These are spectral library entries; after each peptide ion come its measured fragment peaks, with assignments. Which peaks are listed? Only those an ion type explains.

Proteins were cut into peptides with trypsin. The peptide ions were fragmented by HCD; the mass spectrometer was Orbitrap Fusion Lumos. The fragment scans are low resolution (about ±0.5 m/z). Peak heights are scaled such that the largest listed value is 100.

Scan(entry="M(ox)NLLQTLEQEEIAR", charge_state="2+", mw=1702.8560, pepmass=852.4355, Mz=[229.14,244.09,262.07,357.09,375.16,488.21,617.30,745.32,843.19,874.48,941.42,987.48,1088.61,1089.69,1216.63,1217.69,1329.75,1330.71], i=[22,25,80,40,92,23,31,29,49,32,25,38,87,30,100,48,68,35], annotation=["y2-NH3+","b2-H2O+","b2+","b3-H2O+","b3+","y4+ or b4+","y5+","y6+","p-H2O++","y7+","b8-H2O+","y8+","y9+","y9+ M+1","y10+","y10+ M+1","y11+","y11+ M+1"])
Confidence: very high, 99%

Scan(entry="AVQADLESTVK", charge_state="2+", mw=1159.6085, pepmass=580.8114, Mz=[171.02,228.19,299.18,347.33,370.26,434.36,468.28,485.25,486.95,545.33,563.32,564.31,676.42,677.32,710.34,791.56,792.47,844.43,862.52,863.49,972.58,973.56,974.53,990.59,991.53], i=[28,5,20,10,5,32,2,2,100,15,33,10,27,12,6,38,18,3,70,32,10,56,26,68,23], annotation=["b2+","y2-H2O+","b3+","y3+","b4+","y4+","b5-NH3+","b5+","y9-H2O++","y5-H2O+ or y10++","y5+","y5+ M+1","y6+","y6+ M+1","b7-NH3+","y7+","y7+ M+1","y8-H2O+","y8+","y8+ M+1","y9-H2O+","y9-NH3+","y9-NH3+ M+1","y9+","y9+ M+1"])
Confidence: very high, 99%

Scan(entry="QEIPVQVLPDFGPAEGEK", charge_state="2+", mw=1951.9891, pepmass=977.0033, Mz=[230.11,240.13,258.11,353.19,371.17,372.13,549.45,630.31,687.36,688.32,777.45,791.94,794.44,834.39,968.26,1028.58,1046.52,1047.50,1102.51,1159.64,1160.60,1258.63,1386.71,1582.85,1583.85], i=[10,15,40,17,34,7,6,10,17,7,7,9,5,24,15,8,100,60,7,35,23,18,10,55,46], annotation=["a2+","b2-H2O+","b2+","b3-H2O+","b3+","b3+ M+1","b5-H2O+","y6+","y7+","y7+ M+1","b7-NH3+","y15++","b7+","y8+","p-H2O++","y10-H2O+","y10+","y10+ M+1","b10-NH3+","y11+","y11+ M+1","y12+","y13+","y15+","y15+ M+1"])
Confidence: very high, 99%

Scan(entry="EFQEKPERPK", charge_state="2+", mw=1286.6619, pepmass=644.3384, Mz=[244.22,249.14,383.30,387.26,405.27,497.52,506.42,516.24,534.26,580.14,608.40,609.39,626.48,627.46,635.58,754.51,755.49,865.51,883.59,884.56,994.62,1011.62,1012.51,1026.48,1044.56], i=[5,12,3,13,9,28,11,9,7,28,3,5,100,27,79,24,13,3,26,8,4,13,5,3,6], annotation=["y2+","a2+","y3-NH3+","b3-H2O+","b3+","y8-H2O++","y8++ or a4+","b4-H2O+","b4+","y9++","y5-H2O+","y5-NH3+","y5+","y5+ M+1","p-H2O++","y6+","y6+ M+1","y7-H2O+","y7+","y7+ M+1","y8-NH3+","y8+","y8+ M+1","b8-H2O+","b8+"])
Confidence: very high, 99%

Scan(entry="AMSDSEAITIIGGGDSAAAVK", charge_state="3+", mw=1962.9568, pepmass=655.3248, Mz=[175.08,203.11,388.26,459.34,473.32,546.31,603.25,621.29,661.44,674.30,692.32,718.44,719.40,744.33,775.40,776.41,805.33,832.45,833.48,888.41,889.40,906.42,945.57,946.54,1001.46,1159.68], i=[14,6,5,6,10,10,8,7,5,7,12,10,6,5,36,14,11,100,35,29,14,12,30,16,9,5], annotation=["a2+","b2+","y4+","y5+","y11++","y6+","b6-H2O+","b6+","y7+","b7-H2O+","b7+","y8+","y8+ M+1","b16-H2O++","y9+","y9+ M+1","b8+","y10+","y10+ M+1","b9-H2O+","b9-H2O+ M+1","b9+","y11+","y11+ M+1","b10-H2O+","y13+"])
Confidence: very high, 99%